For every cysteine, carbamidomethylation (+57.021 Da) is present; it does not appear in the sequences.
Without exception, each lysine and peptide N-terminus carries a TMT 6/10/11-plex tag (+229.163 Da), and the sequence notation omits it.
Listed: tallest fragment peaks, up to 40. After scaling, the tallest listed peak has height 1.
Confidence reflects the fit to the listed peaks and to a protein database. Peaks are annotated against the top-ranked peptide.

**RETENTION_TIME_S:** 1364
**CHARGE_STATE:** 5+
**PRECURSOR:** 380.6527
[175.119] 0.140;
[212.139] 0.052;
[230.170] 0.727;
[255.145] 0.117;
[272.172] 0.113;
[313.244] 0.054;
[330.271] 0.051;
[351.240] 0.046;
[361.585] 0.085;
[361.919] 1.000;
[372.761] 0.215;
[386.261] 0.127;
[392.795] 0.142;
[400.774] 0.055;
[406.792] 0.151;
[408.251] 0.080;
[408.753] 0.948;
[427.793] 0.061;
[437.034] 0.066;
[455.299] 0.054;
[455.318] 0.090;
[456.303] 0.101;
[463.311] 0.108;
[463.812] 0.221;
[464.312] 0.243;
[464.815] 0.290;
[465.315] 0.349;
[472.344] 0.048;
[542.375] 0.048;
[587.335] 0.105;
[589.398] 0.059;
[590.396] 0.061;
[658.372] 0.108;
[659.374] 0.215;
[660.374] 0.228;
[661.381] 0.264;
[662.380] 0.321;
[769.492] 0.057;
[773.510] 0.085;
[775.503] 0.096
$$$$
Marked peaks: 175.12 y1 +R, 272.17 y2 +P, 542.38 y5^2 +PKK, 361.92 y5^3, 351.24 b3^2 +GKG, 408.75 b4^2 +D, 255.15 y2-NH3, 230.17 intact tag
Match: GKGDPKKPR
How sure: 95%
Molecular formula: C74[13C]16H155N19[15N]4O20
Theoretical neutral mass: 1898.2237 Da
Precursor mass error: +1.8 ppm
Explained intensity: 43%

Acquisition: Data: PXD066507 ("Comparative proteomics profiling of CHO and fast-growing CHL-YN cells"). Material from Cricetulus griseus was analysed. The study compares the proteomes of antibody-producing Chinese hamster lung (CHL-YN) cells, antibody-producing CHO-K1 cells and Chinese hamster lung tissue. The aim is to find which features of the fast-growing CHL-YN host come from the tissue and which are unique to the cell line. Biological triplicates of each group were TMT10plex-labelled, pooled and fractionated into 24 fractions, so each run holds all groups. Sample conditions: tmt channels: CHO-K1-IgG cells, CHL-YN-IgG cells, lung tissue (triplicates); fraction: 23. Proteins were digested with trypsin. Setup: Orbitrap Fusion Lumos, HCD.